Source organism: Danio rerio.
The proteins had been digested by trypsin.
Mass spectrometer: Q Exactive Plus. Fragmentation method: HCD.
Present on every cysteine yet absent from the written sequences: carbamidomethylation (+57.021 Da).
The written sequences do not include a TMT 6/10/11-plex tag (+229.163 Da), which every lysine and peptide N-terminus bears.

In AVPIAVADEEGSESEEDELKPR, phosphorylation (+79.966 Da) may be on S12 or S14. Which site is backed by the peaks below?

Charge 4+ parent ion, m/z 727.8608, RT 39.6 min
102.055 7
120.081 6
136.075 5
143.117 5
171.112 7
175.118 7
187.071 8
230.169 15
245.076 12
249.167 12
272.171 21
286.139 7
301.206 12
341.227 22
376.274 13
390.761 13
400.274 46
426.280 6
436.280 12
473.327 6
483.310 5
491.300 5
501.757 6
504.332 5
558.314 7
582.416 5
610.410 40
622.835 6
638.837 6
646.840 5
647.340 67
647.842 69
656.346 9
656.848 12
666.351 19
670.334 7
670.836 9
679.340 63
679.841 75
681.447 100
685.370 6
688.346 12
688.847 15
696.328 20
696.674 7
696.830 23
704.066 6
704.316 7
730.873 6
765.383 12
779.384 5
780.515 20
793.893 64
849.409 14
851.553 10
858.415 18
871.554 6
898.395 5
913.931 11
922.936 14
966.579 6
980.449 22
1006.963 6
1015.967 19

Ion(s) y9^2+ at 666.351 and y10^2+ at 730.873: match for S12, no match for S14. The modification lies on S12, hence AVPIAVADEEGS(ph)ESEEDELKPR.

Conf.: confident, 98%
Annotated peaks: 175.118 -> y1 | 272.171 -> y2 | 871.554 -> y5 | 436.280 -> y5^2+ | 558.314 -> y7^2+ | 622.835 -> y8^2+ | 666.351 -> y9^2+ | 730.873 -> y10^2+ | 301.206 -> b1 | 400.274 -> b2 | 610.410 -> b4 | 681.447 -> b5 | 780.515 -> b6 | 851.553 -> b7 | 966.579 -> b8 | 765.383 -> y11-H3PO4^2+ | 793.893 -> y12-H3PO4^2+ | 858.415 -> y13-H3PO4^2+ | 898.395 -> y13-H2O^2+ | 922.936 -> y14-H3PO4^2+ | 980.449 -> y15-H3PO4^2+ | 1015.967 -> y16-H3PO4^2+ | 582.416 -> a4 | 143.117 -> internal-AV-CO | 171.112 -> internal-AV | 187.071 -> internal-AD | 245.076 -> internal-DE | 286.139 -> internal-VAD | 102.055 -> immonium E | 230.169 -> cleaved tag